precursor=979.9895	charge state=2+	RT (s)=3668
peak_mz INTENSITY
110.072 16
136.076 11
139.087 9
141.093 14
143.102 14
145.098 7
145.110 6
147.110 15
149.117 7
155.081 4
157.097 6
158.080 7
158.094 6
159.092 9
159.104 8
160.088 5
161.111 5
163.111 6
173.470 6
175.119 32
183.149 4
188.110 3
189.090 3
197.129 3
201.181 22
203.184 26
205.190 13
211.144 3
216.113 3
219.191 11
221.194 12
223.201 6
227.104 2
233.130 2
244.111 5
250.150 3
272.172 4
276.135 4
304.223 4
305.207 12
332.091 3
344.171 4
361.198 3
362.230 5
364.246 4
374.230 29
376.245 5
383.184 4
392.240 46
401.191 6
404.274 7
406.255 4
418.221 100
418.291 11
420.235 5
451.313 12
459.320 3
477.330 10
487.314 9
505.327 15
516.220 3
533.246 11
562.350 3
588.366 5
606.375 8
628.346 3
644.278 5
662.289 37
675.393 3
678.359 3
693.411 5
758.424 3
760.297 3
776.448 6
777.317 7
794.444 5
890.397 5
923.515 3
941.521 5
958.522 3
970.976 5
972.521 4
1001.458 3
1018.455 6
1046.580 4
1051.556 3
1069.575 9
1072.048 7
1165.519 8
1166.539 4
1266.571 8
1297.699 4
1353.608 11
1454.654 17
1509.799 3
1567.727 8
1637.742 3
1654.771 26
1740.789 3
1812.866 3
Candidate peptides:
- [+304.2054]-SITSTFQIDEDGWR	very strong
Mods: an iTRAQ 8-plex tag on the N-terminus
Monoisotopic mass: 1957.9688 Da
Mass error: -2.2 ppm
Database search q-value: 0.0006
Precursor neutral mass: 1957.964 Da
Cleavage: one end was not made by the enzyme
Residues whose order the peaks leave open: none
Ions assigned: y1-NH3 at 158.09, imm W at 159.09, y1 at 175.12, int. FQ at 276.14, y2-NH3 at 344.17, y2 at 361.20, a1 at 364.25, b1 at 392.24, y3-NH3 at 401.19, y3 at 418.22, a2 at 477.33, b2-H2O at 487.31, b2 at 505.33, y4-NH3 at 516.22, y4 at 533.25, b3-H2O at 588.37, b3 at 606.38, y5-H2O at 644.28, y5 at 662.29, b4-H2O at 675.39, b4 at 693.41, y6-NH3 at 760.30, b5-H2O at 776.45, y6 at 777.32, b5 at 794.44, y7 at 890.40, b6-H2O at 923.52, b6 at 941.52, parent-H2O^2+ at 970.98, y8 at 1018.46, b7-H2O at 1051.56, b7 at 1069.58, y9 at 1165.52, y10 at 1266.57, b9 at 1297.70, y11 at 1353.61, y12 at 1454.65, y13 at 1567.73

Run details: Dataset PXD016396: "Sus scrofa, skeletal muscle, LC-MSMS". organism=Sus scrofa domesticus. Sample details: run type: fraction series; strain: Duroc x Landrace x Large White crossbred; material: longissimus dorsi skeletal muscle; multiplexed diets: control (1.31% lysine), lysine deficiency (0.83% lysine), lysine rescue, pooled reference; fraction: 14. Proteins were digested with trypsin. Instrument: Orbitrap Fusion, HCD.